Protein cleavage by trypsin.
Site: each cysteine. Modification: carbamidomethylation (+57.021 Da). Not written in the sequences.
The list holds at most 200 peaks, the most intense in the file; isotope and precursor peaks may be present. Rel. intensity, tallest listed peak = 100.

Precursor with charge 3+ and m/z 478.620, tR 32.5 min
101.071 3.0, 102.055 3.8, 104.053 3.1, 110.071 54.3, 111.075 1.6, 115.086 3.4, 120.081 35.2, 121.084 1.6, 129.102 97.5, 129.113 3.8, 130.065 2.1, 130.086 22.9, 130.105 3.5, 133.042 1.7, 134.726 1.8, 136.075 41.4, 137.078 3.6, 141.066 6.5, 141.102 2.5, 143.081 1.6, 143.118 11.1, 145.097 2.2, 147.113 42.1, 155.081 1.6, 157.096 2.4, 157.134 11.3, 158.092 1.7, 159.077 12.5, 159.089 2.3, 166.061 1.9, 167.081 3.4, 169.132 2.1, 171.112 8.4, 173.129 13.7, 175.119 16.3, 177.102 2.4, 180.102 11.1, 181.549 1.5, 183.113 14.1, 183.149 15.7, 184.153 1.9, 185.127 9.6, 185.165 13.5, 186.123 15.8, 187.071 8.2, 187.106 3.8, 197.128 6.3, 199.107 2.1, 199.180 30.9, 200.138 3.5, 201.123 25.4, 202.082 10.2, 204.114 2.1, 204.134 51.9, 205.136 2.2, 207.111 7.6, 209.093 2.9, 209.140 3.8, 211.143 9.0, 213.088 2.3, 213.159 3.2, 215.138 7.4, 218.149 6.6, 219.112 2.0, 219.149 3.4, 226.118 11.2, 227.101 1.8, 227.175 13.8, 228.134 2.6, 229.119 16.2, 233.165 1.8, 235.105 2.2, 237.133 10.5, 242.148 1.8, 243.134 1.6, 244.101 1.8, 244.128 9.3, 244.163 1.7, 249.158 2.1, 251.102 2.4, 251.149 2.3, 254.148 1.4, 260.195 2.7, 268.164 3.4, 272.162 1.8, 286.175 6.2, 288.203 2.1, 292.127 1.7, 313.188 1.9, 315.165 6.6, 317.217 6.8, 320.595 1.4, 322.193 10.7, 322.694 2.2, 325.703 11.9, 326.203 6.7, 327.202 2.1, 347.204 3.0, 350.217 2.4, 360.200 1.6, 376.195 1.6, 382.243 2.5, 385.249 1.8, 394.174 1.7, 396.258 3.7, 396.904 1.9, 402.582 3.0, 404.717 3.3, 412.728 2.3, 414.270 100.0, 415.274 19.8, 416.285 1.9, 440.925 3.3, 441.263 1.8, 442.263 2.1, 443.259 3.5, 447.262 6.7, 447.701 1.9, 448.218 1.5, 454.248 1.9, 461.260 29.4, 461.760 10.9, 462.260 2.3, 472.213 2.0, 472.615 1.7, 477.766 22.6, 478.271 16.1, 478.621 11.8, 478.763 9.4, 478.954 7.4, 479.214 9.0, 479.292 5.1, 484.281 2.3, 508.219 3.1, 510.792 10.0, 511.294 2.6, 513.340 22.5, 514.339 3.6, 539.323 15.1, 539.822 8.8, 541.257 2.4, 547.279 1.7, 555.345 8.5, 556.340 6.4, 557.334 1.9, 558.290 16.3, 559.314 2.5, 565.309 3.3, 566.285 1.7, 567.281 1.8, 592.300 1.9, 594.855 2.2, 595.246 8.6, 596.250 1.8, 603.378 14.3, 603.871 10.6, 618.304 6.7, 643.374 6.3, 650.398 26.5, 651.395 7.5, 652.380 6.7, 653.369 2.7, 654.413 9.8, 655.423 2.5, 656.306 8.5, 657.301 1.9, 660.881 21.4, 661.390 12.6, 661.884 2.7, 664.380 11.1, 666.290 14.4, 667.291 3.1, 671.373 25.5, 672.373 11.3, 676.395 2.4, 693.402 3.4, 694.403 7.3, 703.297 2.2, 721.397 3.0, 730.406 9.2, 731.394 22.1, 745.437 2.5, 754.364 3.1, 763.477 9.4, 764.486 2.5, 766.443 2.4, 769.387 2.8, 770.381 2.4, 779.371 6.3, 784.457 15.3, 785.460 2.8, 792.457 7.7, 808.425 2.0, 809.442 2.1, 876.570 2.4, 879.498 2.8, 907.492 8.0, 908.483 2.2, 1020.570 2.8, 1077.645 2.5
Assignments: 147.113: y1, 204.134: y2, 317.217: y3, 414.270: y4, 513.340: y5, 650.398: y6, 325.703: y6 2+, 763.477: y7, 382.243: y7 2+, 876.570: y8, 1077.645: y10, 539.323: y10 2+, 603.378: y11 2+, 402.582: y11 3+, 660.881: y12 2+, 440.925: y12 3+, 229.119: b2, 558.290: b5, 671.373: b6, 784.457: b7, 461.260: b8 2+, 1020.570: b9, 510.792: b9 2+, 559.314: b10 2+, 129.102: y1-H2O, 130.086: y1-NH3, 186.123: y2-H2O, 187.106: y2-NH3, 396.258: y4-H2O, 594.855: y11-NH3 2+, 652.380: y12-NH3 2+, 541.257: b5-NH3, 653.369: b6-H2O, 766.443: b7-H2O, 201.123: a2, 643.374: a6, 472.615: parent-H2O 3+, 478.621: parent 3+, 143.118: internal IG-CO, 169.132: internal VP-CO, 171.112: internal IG, 183.149: internal PI-CO, 197.128: internal VP, 199.180: internal II-CO, 200.138: internal NI-CO, 202.082: internal SN, 209.140: internal HV-CO, 211.143: internal PI, 227.175: internal II, 228.134: internal NI, 237.133: internal HV, 244.128: internal DK, 251.149: internal IH, 268.164: internal PIG, 315.165: internal SNI, 350.217: internal IHV, 443.259: internal KSNI, 110.071: imm(H), 111.075: imm(H) isotope, 184.153: internal PI-CO isotope, 205.136: y2 isotope, 326.203: y6 2+ isotope, 415.274: y4 isotope, 441.263: y12 3+ isotope, 461.760: b8 2+ isotope, 462.260: b8 2+ 2nd isotope, 478.954: parent 3+ isotope, 479.292: parent 3+ 2nd isotope, 511.294: b9 2+ isotope, 514.339: y5 isotope, 539.822: y10 2+ isotope, 672.373: b6 isotope, 764.486: y7 isotope, 785.460: b7 isotope
Putative IDs:
* LDKSNIIHVPIGK (99%)
Monoisotopic mass: 1432.8402 Da; Backbone bonds with an ion: 11 of 12; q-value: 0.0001